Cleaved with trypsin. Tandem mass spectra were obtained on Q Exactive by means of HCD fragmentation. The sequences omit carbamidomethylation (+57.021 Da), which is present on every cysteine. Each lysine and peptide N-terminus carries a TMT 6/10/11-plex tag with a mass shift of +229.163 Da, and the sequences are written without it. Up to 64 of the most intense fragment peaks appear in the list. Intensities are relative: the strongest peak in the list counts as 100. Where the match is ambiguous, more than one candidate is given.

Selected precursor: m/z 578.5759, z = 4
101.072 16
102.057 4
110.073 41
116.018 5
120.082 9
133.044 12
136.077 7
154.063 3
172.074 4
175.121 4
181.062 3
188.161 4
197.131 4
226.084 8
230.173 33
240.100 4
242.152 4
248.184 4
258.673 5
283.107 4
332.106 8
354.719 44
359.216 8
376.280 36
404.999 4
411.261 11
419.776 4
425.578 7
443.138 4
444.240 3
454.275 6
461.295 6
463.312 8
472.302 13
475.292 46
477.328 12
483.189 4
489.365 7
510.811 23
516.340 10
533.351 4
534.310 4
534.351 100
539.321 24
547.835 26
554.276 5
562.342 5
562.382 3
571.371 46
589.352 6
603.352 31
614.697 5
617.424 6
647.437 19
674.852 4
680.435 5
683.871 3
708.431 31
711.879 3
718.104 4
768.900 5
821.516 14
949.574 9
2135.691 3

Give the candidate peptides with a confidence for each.
#1 EIVHIQAGQCGNQIGTK: secure, 99%

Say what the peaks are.
y3 at 534.351 | b6^2 at 475.292 | b3 at 571.371 | b4^2 at 354.719 | imm(H) at 110.073 | y1 at 376.280 | intact tag at 230.173 | b9^2 at 603.352 | b4 at 708.431 | b8^2 at 539.321 | b7^2 at 510.811 | y4 at 647.437 | imm(Q) at 101.072 | b5 at 821.516 | b2 at 472.302 | y2 at 477.328 | imm(C(cam)) at 133.044 | b5^2 at 411.261 | y3-H2O at 516.340 | b6 at 949.574 | b1 at 359.216 | internal-CGN at 332.106 | y3-H2O^2 at 258.673 | a4 at 680.435 | b12^2 at 768.900 | internal-IQ at 242.152 | b10-NH3^2 at 674.852 | imm(E) at 102.057 | internal-GN at 172.074 | b11^2 at 711.879

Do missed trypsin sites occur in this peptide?
Zero missed sites.

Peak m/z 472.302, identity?
Peak at m/z 472.302, assigned b2: the first 2 residues (EI), charge 1+.